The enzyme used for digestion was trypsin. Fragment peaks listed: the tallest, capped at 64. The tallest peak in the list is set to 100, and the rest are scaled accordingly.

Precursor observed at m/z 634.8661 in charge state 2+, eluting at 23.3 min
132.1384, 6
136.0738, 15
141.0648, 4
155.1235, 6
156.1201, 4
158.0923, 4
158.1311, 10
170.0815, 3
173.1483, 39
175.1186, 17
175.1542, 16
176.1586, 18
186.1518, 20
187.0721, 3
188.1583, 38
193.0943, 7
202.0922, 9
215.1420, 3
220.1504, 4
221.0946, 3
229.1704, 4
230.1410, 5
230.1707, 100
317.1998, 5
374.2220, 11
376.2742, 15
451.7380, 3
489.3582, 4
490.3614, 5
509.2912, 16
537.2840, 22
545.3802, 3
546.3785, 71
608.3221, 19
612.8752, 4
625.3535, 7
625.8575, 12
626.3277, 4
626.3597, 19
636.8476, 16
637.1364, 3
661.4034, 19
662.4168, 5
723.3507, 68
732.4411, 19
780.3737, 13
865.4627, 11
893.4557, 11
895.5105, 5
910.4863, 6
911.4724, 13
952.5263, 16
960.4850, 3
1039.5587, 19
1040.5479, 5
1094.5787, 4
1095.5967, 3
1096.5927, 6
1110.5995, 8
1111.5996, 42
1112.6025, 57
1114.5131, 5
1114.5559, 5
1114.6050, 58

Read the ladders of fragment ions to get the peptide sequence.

For precursor m/z 634.8661 and charge 2+: neutral mass 1267.718 Da.

We read the y series from the C-terminus, starting from water plus a proton (19.018):
y1 376.2742: +357.2564 = K(+229.16)
y2 489.3582: +113.0840 = L/I
y3 546.3785: +57.0203 = G
y4 661.4034: +115.0249 = D
y5 732.4411: +71.0377 = A
y6 895.5105: +163.0694 = Y
y7 952.5263: +57.0158 = G
MH+ minus the last y ion: 316.20 = S with the terminal +229.16

b fragments, read from the N-terminus, starting with one proton (1.007):
b1 317.1998: +316.1925 = S with the terminal +229.16
b2 374.2220: +57.0222 = G
b3 537.2840: +163.0620 = Y
b4 608.3221: +71.0381 = A
b5 723.3507: +115.0286 = D
b6 780.3737: +57.0230 = G
b7 893.4557: +113.0820 = L/I
Between the last b ion and the whole peptide (MH+ - H2O): 357.26 = K(+229.16)

This spectrum was matched to [TMT6plex]-SGYADGLK[TMT6plex], which has a computed mass of 1267.718 Da. The ladders do not distinguish L from I.

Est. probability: 0.99
Identified fragments: imm Y = 136.0738, cleaved tag = 230.1707, b1 = 317.1998, b2 = 374.2220, y1 = 376.2742, y2 = 489.3582, a3 = 509.2912, b3 = 537.2840, y3 = 546.3785, b4 = 608.3221, precursor-H2O++ = 625.8575, precursor-H2O++ isotope = 626.3597, y4 = 661.4034, b5 = 723.3507, y5 = 732.4411, b6 = 780.3737, a7 = 865.4627, b7 = 893.4557, y6 = 895.5105, y7 = 952.5263